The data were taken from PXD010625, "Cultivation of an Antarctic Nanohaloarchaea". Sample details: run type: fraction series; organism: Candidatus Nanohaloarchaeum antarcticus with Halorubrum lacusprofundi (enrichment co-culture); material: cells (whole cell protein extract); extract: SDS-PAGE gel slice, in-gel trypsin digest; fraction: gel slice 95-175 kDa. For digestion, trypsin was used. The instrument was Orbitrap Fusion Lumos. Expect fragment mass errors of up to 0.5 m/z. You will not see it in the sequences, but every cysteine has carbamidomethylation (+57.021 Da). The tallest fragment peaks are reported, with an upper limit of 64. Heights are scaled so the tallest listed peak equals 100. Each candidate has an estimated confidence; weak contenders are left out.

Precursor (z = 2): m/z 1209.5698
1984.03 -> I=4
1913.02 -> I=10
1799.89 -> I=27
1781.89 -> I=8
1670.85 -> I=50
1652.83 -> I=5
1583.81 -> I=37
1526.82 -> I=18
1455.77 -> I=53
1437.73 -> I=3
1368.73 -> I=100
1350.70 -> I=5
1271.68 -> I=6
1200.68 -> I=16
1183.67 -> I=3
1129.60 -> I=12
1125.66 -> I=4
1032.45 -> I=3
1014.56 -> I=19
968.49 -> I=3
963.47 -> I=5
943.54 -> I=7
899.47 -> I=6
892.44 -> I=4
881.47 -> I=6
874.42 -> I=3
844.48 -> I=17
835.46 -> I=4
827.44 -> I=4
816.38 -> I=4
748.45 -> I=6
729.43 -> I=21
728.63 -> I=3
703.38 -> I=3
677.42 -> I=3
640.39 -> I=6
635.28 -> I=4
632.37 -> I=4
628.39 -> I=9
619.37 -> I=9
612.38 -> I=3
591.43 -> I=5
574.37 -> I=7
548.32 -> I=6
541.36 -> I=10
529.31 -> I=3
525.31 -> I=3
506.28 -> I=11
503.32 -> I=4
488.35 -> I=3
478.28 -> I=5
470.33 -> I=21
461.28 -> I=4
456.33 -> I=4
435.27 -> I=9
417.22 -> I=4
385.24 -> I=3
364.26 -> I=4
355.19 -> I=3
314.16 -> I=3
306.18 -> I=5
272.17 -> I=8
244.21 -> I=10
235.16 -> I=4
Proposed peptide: AYAEALESGASPAADAVDTSAPEPK (almost certain)
Intensity explained: 82%
Cleavages seen: 19 of 24
Observed mass: 2417.125 Da
Identified fragments: 235.16 is b2, 244.21 is y2, 306.18 is b3, 355.19 is y3-H2O, 417.22 is b4-H2O, 435.27 is b4, 470.33 is y4, 478.28 is a5, 488.35 is b5-H2O, 506.28 is b5, 541.36 is y5, 591.43 is a6, 619.37 is b6, 628.39 is y6, 728.63 is y15^2+, 729.43 is y7, 748.45 is b7, 827.44 is y8-NH3, 835.46 is b8, 844.48 is y8, 874.42 is b9-H2O, 892.44 is b9, 943.54 is y9, 963.47 is b10, 1014.56 is y10, 1032.45 is b11-H2O, 1129.60 is y11, 1183.67 is y12-NH3, 1350.70 is y14-H2O, 1368.73 is y14, 1437.73 is y15-H2O, 1455.77 is y15, 1526.82 is y16, 1583.81 is y17, 1652.83 is y18-H2O, 1670.85 is y18, 1781.89 is y19-H2O, 1799.89 is y19, 1913.02 is y20, 1984.03 is y21